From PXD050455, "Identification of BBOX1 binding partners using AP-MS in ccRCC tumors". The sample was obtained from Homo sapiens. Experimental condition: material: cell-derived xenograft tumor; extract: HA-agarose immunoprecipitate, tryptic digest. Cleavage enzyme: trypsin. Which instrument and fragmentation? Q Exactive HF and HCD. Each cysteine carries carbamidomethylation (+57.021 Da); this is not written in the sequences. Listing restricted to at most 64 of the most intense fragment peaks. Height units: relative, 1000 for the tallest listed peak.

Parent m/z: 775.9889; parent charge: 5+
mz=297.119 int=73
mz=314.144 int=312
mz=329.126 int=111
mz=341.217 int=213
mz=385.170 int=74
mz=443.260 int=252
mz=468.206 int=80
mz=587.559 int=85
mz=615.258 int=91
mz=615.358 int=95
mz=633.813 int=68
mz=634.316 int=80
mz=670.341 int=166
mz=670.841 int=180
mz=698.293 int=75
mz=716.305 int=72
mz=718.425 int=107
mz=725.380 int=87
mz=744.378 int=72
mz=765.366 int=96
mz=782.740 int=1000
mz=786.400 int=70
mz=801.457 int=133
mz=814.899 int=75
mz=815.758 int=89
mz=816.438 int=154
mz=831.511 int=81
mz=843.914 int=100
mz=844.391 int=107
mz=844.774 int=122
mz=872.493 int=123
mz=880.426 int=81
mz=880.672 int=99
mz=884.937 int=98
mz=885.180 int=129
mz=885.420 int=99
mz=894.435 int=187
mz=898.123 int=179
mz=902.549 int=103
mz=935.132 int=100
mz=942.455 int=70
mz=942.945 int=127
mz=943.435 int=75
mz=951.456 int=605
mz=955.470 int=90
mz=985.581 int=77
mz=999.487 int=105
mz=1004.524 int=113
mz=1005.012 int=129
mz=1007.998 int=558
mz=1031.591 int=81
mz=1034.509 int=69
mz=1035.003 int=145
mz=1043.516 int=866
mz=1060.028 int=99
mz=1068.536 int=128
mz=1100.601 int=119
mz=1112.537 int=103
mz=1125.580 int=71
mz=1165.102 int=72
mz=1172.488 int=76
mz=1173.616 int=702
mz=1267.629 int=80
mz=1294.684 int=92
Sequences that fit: {"LNIPDTATETQCSVPIQCTDKTDKQEALFKPQAK": 0.90}
Modified residues: only the fixed ones
Elemental formula: C165H271N45O58S2
Precursor mass error: +0.0 ppm
Share of listed intensity explained: 36%
Bond coverage: 14 of 33
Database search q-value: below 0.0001
Protein: TRAF family member-associated NF-kappa-B activator (TANK, Q92844)
Species: Homo sapiens
Neutral mass: 3874.908 Da
Stretches of unproven order: L1-I3, P4-A7, T8-E9, T10-Q11, P15-I16, C18-Q25, F29-K30, P31-K34
Peak identities: [(443.260, "y4+"), (718.425, "y6+"), (831.511, "y7+"), (902.549, "y8+"), (1031.591, "y9+"), (1004.524, "y17++"), (1068.536, "y18++"), (1173.616, "y20++"), (782.740, "y20+++"), (815.758, "y21+++"), (844.774, "y22+++"), (898.123, "y23+++"), (341.217, "b3+"), (725.380, "b7+"), (955.470, "b9+"), (1060.028, "y18-NH3++"), (1165.102, "y20-NH3++"), (385.170, "internal-PDTA"), (615.258, "internal-PDTATE")]